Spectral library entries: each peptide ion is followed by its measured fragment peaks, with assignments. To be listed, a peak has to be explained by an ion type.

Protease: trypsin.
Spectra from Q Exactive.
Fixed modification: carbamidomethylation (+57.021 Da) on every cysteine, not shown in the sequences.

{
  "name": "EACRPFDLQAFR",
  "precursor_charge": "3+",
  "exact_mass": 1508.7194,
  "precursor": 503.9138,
  "mzs": [120.082, 133.044, 173.093, 175.120, 343.108, 393.228, 499.210, 521.287, 634.366, 655.336, 690.855, 858.361],
  "intensities": [68, 24, 21, 94, 21, 91, 90, 71, 50, 100, 36, 97],
  "assignment": ["F immonium", "C(cam) immonium", "a2", "y1", "b3-H2O", "y3", "b4-H2O", "y4", "y5", "y10++", "y11++", "b7-H2O"]
}
ID confidence: high

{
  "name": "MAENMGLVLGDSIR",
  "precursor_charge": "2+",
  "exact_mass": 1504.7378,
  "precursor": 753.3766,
  "mzs": [104.054, 175.091, 175.120, 203.085, 213.162, 244.095, 315.131, 375.239, 446.171, 547.286, 660.371, 744.865, 759.439, 872.519, 929.546, 1060.573],
  "intensities": [7, 19, 30, 31, 5, 6, 7, 19, 10, 39, 50, 7, 64, 10, 100, 28],
  "assignment": ["M immonium", "a2", "y1", "b2", "int. LV", "int. EN", "int. AEN", "y3", "b4", "y5", "y6", "precursor-NH3++", "y7", "y8", "y9", "y10"]
}
ID confidence: high

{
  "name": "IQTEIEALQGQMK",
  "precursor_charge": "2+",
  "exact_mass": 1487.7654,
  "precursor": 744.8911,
  "mzs": [129.103, 130.087, 147.114, 186.089, 214.157, 225.124, 242.151, 463.236, 574.269, 591.294, 679.339, 704.379, 735.880, 775.414, 886.451, 904.461, 1017.542, 1247.636],
  "intensities": [28, 8, 12, 24, 9, 23, 81, 37, 9, 21, 25, 25, 23, 36, 19, 49, 39, 100],
  "assignment": ["y1-H2O", "y1-NH3", "y1", "int. QG", "a2", "b2-NH3", "b2", "y4", "y5-NH3", "y5", "y12-H2O++", "y6", "precursor-H2O++", "y7", "y8-H2O", "y8", "y9", "y11"]
}
ID confidence: high